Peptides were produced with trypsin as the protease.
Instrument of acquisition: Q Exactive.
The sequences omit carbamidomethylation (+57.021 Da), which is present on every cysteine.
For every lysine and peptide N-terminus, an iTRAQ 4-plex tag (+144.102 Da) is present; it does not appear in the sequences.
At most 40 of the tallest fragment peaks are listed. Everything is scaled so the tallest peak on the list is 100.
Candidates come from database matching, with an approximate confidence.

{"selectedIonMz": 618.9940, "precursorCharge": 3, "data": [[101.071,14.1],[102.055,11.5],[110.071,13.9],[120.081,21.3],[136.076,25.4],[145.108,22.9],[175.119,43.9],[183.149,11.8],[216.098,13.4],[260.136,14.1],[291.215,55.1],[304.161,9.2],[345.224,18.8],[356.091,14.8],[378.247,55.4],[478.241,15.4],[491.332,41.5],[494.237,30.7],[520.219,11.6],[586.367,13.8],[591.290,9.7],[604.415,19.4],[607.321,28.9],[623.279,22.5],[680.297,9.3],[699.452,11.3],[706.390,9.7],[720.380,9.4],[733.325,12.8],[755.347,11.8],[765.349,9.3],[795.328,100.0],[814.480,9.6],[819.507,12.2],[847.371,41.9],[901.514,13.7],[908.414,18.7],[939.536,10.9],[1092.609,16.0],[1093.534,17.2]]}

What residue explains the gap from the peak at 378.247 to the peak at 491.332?
The gap comes to 113.085. The residue that fits is leucine or isoleucine (L/I), residue mass 113.084.

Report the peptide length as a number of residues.
Residues: 14.

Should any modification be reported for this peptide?
None to report.

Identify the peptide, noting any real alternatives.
{"SEFDGDLQSQLLSK": "99%"}

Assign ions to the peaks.
291.215 = y1; 378.247 = y2; 491.332 = y3; 604.415 = y4; 819.507 = y6; 623.279 = b4; 680.297 = b5; 795.328 = b6; 908.414 = b7; 216.098 = int(QS); 101.071 = imm Q; 102.055 = imm E; 120.081 = imm F; 145.108 = tag ion

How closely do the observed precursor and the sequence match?
m/z calculated: 618.9944. Resulting error: -0.7 ppm.

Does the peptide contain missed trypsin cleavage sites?
No missed sites.

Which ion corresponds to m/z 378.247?
Peak m/z 378.247 -> y2: the last 2 residues (SK), charge 1+.